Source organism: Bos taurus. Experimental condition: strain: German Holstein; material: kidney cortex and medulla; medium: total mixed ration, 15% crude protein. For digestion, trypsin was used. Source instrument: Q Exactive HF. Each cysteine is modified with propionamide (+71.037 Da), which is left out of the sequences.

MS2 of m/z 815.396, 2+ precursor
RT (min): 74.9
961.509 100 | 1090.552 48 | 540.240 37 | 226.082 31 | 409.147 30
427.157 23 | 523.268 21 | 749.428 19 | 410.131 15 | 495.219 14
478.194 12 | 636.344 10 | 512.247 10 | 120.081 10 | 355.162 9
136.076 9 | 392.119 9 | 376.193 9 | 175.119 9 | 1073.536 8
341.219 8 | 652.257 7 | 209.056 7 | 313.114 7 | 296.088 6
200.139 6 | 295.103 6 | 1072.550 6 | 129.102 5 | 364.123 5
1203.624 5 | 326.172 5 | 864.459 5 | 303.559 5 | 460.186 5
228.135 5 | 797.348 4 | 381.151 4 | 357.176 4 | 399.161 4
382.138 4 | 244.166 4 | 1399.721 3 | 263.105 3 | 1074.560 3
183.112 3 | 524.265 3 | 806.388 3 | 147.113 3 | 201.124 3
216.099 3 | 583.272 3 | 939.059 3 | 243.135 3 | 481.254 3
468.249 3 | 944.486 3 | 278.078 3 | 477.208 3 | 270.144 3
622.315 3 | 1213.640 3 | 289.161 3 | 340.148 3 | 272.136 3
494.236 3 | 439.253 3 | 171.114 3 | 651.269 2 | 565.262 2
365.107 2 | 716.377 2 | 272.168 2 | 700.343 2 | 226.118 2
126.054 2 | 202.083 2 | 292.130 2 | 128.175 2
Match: [-17.0265]-QNSNIEPDLIFSNR
Estimated confidence: confident, 99%
Modified residues: cyclisation to pyroglutamate on the N-terminus
Elemental formula: C70H108N20O25
Theoretical neutral mass: 1628.7794 Da
Share of listed intensity explained: 73%
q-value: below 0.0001
Protein's organism: Bos taurus
Precursor neutral mass: 1628.777 Da
Residues the ladder does not order: Q1-N2
Peak labels:
  961.509 y8
  1090.552 y9
  540.240 b5
  226.082 b2
  409.147 b4-H2O
  427.157 b4
  523.268 y4
  749.428 y6
  410.131 b4-NH3
  636.344 y5
  512.247 a5
  120.081 immonium F
  376.193 y3
  175.119 y1
  1073.536 y9-NH3
  652.257 b6-NH3
  209.056 b2-NH3
  313.114 b3
  296.088 b3-NH3
  200.139 internal-NI-CO
  295.103 b3-H2O
  1072.550 y9-H2O
  1203.624 y10
  326.172 internal-PDL
  864.459 y7
  228.135 internal-NI
  357.176 internal-NIE
  399.161 a4
  806.388 p-H2O^2
  243.135 internal-IE
  481.254 y8^2
  944.486 y8-NH3
  289.161 y2
  272.136 y2-NH3
  439.253 internal-PDLI
  651.269 b6-H2O
  202.083 internal-NS